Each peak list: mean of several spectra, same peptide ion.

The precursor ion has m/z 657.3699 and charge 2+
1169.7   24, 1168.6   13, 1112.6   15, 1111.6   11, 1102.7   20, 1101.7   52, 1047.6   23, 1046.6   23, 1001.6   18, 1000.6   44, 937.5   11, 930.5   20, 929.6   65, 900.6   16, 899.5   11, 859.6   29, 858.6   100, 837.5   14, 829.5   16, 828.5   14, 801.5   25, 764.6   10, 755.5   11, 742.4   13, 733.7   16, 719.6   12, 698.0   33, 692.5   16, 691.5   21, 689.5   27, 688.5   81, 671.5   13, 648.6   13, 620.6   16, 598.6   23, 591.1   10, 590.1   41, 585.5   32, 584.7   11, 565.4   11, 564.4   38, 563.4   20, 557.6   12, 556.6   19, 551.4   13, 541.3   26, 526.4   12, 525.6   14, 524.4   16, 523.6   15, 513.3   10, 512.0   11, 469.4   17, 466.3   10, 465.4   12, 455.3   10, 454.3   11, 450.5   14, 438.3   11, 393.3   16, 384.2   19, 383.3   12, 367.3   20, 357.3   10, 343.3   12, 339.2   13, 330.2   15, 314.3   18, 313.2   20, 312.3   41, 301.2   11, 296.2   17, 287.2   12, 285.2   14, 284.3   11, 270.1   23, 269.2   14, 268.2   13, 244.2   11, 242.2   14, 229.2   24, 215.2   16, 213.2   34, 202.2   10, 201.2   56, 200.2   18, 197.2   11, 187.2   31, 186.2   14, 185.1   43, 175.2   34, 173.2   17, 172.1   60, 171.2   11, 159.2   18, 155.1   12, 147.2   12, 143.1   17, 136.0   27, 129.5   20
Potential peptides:
  VLTAAGIFSAAHR | 0.99
Theoretical neutral mass: 1312.7252 Da | Order not fixed by the main ion series: V1-L2
Peak annotations: 175.2 y1; 185.1 a2; 213.2 b2; 296.2 b3-H2O; 312.3 y2; 314.3 b3; 367.3 b4-H2O; 383.3 y3; 438.3 b5-H2O; 454.3 y4; 465.4 y9++; 513.3 b6; 541.3 y5; 551.4 y11++; 648.6 prec-H2O++; 688.5 y6; 689.5 y6 13C; 755.5 b8-H2O; 801.5 y7; 858.6 y8; 859.6 y8 13C; 929.6 y9; 930.5 y9 13C; 1000.6 y10; 1001.6 y10 13C; 1101.7 y11; 1102.7 y11 13C

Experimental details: This one is from Zea mays. MS/MS fragmentation: HCD. Fragment m/z values are accurate only to about 0.5.